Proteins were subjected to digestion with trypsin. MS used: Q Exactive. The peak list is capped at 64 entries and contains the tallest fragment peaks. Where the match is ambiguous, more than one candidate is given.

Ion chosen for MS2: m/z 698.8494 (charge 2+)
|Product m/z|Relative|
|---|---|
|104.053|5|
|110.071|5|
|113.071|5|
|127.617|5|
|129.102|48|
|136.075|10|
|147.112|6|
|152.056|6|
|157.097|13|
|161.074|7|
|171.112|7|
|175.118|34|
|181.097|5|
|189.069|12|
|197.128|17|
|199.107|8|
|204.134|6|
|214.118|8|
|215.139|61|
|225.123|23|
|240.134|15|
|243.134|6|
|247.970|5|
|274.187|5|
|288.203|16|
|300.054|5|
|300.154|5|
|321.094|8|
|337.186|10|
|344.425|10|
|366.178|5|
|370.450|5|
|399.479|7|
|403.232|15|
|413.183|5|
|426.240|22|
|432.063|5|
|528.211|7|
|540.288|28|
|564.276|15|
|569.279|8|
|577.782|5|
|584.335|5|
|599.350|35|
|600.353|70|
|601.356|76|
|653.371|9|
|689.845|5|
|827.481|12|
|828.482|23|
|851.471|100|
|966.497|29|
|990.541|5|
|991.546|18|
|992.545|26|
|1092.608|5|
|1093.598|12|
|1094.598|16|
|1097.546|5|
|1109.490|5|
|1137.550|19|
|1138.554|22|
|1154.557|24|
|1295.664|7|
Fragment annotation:
* 851.471 = y7
* 215.139 = a2
* 175.118 = y1
* 966.497 = y8
* 540.288 = y4
* 1154.557 = y10
* 225.123 = b2-H2O
* 426.240 = y7++
* 288.203 = y2
* 564.276 = PTIHD internal
* 403.232 = y3
* 189.069 = GM internal
* 653.371 = y5
* 199.107 = PT internal
* 171.112 = LG internal
* 161.074 = GM-CO internal
* 528.211 = b5-H2O
* 243.134 = b2
* 413.183 = b4-H2O
* 300.154 = b3
* 181.097 = PT-H2O internal
* 1097.546 = y9
* 1109.490 = b10
* 689.845 = precursor-H2O++
* 110.071 = Imm-H
* 366.178 = IHD internal
* 104.053 = Imm-M
* 577.782 = y10++
First choice: ELGMDPTIHDIR - 0.99
Mods: none
Elemental formula: C59H97N17O20S
Theoretical neutral mass: 1395.6816 Da
Intensity explained: 46%
Source protein: Glycine--tRNA ligase alpha subunit (glyQ, P67026)
Location: 104-115